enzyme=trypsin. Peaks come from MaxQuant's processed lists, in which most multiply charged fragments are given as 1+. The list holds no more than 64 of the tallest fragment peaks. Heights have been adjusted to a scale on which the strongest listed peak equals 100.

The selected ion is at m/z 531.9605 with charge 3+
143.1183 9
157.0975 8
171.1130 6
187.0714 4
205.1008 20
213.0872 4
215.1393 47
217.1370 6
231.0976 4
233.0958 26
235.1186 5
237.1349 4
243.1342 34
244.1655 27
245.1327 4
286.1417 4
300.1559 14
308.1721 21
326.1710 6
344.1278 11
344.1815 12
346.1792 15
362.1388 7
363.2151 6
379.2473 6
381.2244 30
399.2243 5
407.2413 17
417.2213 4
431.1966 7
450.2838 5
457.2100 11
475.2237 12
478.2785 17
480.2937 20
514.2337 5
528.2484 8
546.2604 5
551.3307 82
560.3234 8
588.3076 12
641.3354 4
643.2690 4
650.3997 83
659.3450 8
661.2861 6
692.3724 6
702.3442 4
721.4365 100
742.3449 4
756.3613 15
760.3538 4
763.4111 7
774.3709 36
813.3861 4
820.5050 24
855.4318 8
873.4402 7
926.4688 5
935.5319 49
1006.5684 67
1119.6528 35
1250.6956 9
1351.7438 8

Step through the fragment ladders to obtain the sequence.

Precursor at m/z 531.9605 and 3+, hence neutral mass 1592.860 Da.

Beginning at water plus a proton (19.018), read the y ions from the C-terminus:
y2 244.1655: +225.1477 = a mass that would fit K + P
y3 381.2244: +137.0589 = H
y4 480.2937: +99.0693 = V
y5 551.3307: +71.0370 = A
y6 650.3997: +99.0690 = V
y7 721.4365: +71.0368 = A
y8 820.5050: +99.0685 = V
y9 935.5319: +115.0269 = D
y10 1006.5684: +71.0365 = A
y11 1119.6528: +113.0844 = L/I
y12 1250.6956: +131.0428 = M
y13 1351.7438: +101.0482 = T
Interval from the last y ion to the full peptide (MH+): 242.12 = a mass that would fit E + L/I, or K + N

In the b series, reading runs from the N-terminus and begins at a proton (1.007):
b2 243.1342: +242.1269 = a mass that would fit E + L/I, or K + N
b3 344.1815: +101.0473 = T
b4 475.2237: +131.0422 = M
b5 588.3076: +113.0839 = L/I
b6 659.3450: +71.0374 = A
b7 774.3709: +115.0259 = D
b8 873.4402: +99.0693 = V

That gives [gap 242.1269]TMLADVAVAVH[gap 225.1477]; these steps do not settle the rest. L = Leu or Ile.

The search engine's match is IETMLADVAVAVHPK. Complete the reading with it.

IE weighs 242.127, for the gap of 242.1269.
PK weighs 225.148, for the gap of 225.1477.
Peptide mass: 1592.860 Da (calculated).

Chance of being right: 0.99
Matched peaks: 244.1655: y2, 381.2244: y3, 480.2937: y4, 551.3307: y5, 650.3997: y6, 721.4365: y7, 820.5050: y8, 935.5319: y9, 1006.5684: y10, 1119.6528: y11, 1250.6956: y12, 1351.7438: y13, 243.1342: b2, 344.1815: b3, 475.2237: b4, 588.3076: b5, 659.3450: b6, 774.3709: b7, 873.4402: b8, 363.2151: y3-H2O, 326.1710: b3-H2O, 457.2100: b4-H2O, 641.3354: b6-H2O, 756.3613: b7-H2O, 855.4318: b8-H2O, 926.4688: b9-H2O, 215.1393: a2, 143.1183: internal VA-CO, 171.1130: internal VA, 187.0714: internal AD, 205.1008: internal TM-CO, 213.0872: internal ET-H2O, 217.1370: internal ML-CO, 231.0976: internal ET, 233.0958: internal TM, 235.1186: internal HP, 237.1349: internal VH, 245.1327: internal ML, 286.1417: internal ADV, 300.1559: internal LAD, 308.1721: internal AVH, 344.1278: internal ETM-H2O, 346.1792: internal TML, 362.1388: internal ETM, 399.2243: internal LADV, 407.2413: internal VAVH, 431.1966: internal MLAD